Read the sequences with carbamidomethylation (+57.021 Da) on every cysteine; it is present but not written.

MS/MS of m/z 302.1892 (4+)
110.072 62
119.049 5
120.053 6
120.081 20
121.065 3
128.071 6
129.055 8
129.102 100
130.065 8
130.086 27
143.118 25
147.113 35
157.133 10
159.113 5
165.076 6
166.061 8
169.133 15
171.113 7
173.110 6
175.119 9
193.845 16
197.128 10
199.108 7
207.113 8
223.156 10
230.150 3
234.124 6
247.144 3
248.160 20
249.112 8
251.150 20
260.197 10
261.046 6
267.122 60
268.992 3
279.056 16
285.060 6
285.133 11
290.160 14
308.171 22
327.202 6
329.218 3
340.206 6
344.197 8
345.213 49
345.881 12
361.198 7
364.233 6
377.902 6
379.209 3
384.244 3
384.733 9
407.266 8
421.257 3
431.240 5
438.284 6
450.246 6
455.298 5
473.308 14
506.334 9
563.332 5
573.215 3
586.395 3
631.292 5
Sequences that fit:
#1 GLHLQALKPTK | near certain, 99%
Modifications: none
Theoretical neutral mass: 1204.7292 Da
Error: -1.2 ppm
Bond coverage: 9 of 10
Species: Homo sapiens
Fragment assignments:
110.072 → Imm-H
129.102 → y1-H2O
130.086 → y1-NH3
143.118 → a2
147.113 → y1
171.113 → b2
173.110 → y3 2+
199.108 → internal PT
223.156 → internal LH-CO
230.150 → y2-H2O
248.160 → y2
251.150 → internal LH
290.160 → b3-H2O
308.171 → b3
327.202 → y3-H2O
329.218 → y6 2+
345.213 → y3
345.881 → y9 3+
364.233 → internal LHL
379.209 → internal HLQ
384.244 → y7-H2O 2+
384.733 → y7-NH3 2+
421.257 → b4
450.246 → internal HLQA
455.298 → y4-H2O
473.308 → y4
586.395 → y5

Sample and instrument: organism=Homo sapiens. Recorded for this sample: extract: depleted plasma, basic reversed-phase peptide fraction; fraction: 7. Digestion of the proteins employed trypsin. Fragmentation: HCD.